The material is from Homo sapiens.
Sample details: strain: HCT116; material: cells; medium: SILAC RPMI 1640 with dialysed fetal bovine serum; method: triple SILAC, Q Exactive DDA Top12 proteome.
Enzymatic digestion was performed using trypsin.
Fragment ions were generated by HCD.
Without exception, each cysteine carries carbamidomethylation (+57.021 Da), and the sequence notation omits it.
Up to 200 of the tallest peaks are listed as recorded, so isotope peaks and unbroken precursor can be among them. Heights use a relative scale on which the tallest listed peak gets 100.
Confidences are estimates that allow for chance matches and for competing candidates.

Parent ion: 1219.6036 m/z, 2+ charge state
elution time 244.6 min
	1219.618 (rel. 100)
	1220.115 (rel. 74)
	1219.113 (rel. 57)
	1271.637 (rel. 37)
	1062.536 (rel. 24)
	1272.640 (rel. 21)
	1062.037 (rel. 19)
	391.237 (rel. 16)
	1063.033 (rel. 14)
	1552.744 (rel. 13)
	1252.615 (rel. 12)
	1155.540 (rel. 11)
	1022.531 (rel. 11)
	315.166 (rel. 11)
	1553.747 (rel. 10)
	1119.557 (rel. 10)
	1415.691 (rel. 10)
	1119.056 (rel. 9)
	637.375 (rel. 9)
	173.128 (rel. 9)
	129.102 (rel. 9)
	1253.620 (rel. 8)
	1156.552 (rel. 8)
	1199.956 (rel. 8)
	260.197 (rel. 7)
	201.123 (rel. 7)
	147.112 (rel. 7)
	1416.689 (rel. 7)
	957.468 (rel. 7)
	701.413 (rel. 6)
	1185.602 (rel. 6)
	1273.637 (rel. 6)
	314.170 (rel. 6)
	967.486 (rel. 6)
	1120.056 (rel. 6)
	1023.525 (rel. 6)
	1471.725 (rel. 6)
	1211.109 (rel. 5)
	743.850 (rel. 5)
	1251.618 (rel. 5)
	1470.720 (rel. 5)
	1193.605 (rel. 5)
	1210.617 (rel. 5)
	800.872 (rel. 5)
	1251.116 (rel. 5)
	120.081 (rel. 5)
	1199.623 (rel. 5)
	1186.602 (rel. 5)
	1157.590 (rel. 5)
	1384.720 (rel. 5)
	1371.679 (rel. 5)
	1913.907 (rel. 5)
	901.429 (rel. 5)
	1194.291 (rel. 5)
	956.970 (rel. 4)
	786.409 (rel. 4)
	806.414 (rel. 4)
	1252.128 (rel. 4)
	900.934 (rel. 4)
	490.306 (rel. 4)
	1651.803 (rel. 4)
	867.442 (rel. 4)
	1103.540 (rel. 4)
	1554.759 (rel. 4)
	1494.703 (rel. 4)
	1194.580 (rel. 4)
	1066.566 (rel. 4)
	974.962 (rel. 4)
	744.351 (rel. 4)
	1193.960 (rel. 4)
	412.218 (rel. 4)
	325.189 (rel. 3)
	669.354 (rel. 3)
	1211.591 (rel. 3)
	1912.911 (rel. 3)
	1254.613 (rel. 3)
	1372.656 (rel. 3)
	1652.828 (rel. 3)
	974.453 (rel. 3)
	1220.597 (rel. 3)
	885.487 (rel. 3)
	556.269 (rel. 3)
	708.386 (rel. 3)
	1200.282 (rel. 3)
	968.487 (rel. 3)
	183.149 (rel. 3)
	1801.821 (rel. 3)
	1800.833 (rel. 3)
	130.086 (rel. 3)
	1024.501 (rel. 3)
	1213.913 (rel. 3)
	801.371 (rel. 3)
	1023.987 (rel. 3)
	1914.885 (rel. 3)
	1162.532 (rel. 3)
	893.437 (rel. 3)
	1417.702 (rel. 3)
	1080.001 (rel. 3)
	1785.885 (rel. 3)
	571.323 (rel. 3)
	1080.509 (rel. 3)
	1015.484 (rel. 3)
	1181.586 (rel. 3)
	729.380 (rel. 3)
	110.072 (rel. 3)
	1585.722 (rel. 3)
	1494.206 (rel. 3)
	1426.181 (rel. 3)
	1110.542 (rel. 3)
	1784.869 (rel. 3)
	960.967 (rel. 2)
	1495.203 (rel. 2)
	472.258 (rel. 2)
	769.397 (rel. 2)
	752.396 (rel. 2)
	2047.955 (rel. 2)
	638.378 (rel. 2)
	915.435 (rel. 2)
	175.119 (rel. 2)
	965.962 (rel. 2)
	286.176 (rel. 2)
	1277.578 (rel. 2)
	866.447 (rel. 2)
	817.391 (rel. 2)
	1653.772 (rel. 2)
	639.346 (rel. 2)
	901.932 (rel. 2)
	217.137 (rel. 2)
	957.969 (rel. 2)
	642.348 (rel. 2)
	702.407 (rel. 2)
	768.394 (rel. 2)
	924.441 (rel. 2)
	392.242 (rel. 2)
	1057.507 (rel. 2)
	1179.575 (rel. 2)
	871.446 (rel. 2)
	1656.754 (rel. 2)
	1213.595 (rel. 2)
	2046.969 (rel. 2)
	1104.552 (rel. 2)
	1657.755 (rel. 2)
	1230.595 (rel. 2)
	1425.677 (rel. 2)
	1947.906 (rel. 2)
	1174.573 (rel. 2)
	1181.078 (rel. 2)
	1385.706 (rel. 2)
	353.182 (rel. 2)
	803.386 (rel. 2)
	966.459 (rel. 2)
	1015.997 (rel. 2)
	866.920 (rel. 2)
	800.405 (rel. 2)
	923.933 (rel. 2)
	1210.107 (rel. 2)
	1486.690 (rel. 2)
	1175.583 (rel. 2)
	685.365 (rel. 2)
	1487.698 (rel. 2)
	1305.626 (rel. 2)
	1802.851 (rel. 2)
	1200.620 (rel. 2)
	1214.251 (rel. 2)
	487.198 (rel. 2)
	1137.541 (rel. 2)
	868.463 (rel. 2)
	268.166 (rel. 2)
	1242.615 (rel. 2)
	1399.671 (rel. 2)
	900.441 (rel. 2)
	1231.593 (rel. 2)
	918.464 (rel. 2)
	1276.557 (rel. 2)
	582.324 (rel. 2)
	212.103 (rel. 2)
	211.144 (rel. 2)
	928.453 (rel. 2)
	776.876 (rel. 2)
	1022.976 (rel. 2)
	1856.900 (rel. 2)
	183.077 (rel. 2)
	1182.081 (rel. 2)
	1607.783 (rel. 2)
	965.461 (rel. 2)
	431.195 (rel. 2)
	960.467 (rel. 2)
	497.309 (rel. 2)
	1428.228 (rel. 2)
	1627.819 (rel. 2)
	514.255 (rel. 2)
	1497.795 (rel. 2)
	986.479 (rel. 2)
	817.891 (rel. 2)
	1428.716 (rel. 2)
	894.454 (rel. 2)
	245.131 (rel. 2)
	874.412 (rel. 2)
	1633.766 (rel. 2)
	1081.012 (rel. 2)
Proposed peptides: {"SINPLGGFVHYGEVTNDFVMLK via the M+1 peak": 0.90}
PTMs: none; Calculated monoisotopic mass: 2436.2148 Da; Bonds covered: 20 of 21; Protein: Large ribosomal subunit protein uL3 (RPL3, P39023); Residues: 313-334; Organism: Homo sapiens; Neutral mass: 2437.193 Da (M+1 peak); Stretches of unproven order: S1-I2
Fragment assignments: 110.072 is immonium H; 120.081 is immonium F; 129.102 is y1-H2O; 130.086 is y1-NH3; 147.112 is y1; 173.128 is a2; 183.149 is internal PL-CO; 201.123 is b2; 211.144 is internal PL; 212.103 is internal NP; 217.137 is internal ML-CO; 245.131 is internal ML; 260.197 is y2; 268.166 is internal PLG; 315.166 is b3; 325.189 is internal INP; 391.237 is y3; 392.242 is y3 13C; 412.218 is b4; 472.258 is internal PLGGF; 490.306 is y4; 571.323 is internal PLGGFV; 582.324 is b6; 637.375 is y5; 638.378 is y5 13C; 639.346 is b7; 752.396 is y6; 768.394 is b8-H2O; 769.397 is b8-NH3; 776.876 is y13 2+; 786.409 is b8; 817.391 is y14-H2O 2+; 817.891 is y14-H2O 2+ 13C; 866.447 is y7; 868.463 is b9-NH3; 885.487 is b9; 900.934 is b17 2+; 901.429 is b17 2+ 13C; 901.932 is b17 2+ 13C2; 928.453 is y16 2+; 956.970 is y17 2+; 957.468 is y17 2+ 13C; 957.969 is y17 2+ 13C2; 965.461 is b18-H2O 2+; 965.962 is b18-NH3 2+; 966.459 is b18-NH3 2+ 13C; 967.486 is y8; 968.487 is y8 13C; 974.453 is b18 2+; 974.962 is b18 2+ 13C; 1015.484 is b19-NH3 2+; 1022.531 is b10; 1023.987 is b19 2+; 1062.037 is y19 2+; 1062.536 is y19 2+ 13C; 1063.033 is y19 2+ 13C2; 1066.566 is y9; 1110.542 is y20-NH3 2+; 1119.056 is y20 2+; 1119.557 is y20 2+ 13C; 1120.056 is y20 2+ 13C2; 1137.541 is b21-NH3 2+; 1185.602 is b11; 1186.602 is b11 13C; 1210.107 is parent-H2O 2+; 1210.617 is parent-NH3 2+; 1211.109 is parent-NH3 2+ 13C; 1219.113 is parent 2+; 1219.618 is parent 2+ 13C; 1220.115 is parent 2+ 13C2; 1242.615 is b12; 1252.615 is y11; 1253.620 is y11 13C; 1371.679 is b13; 1415.691 is y12; 1416.689 is y12 13C; 1417.702 is y12 13C2; 1470.720 is b14; 1471.725 is b14 13C; 1552.744 is y13; 1553.747 is y13 13C; 1554.759 is y13 13C2; 1651.803 is y14; 1800.833 is b17; 1912.911 is y17; 1913.907 is y17 13C; 1947.906 is b18; 2046.969 is b19; 2047.955 is b19 13C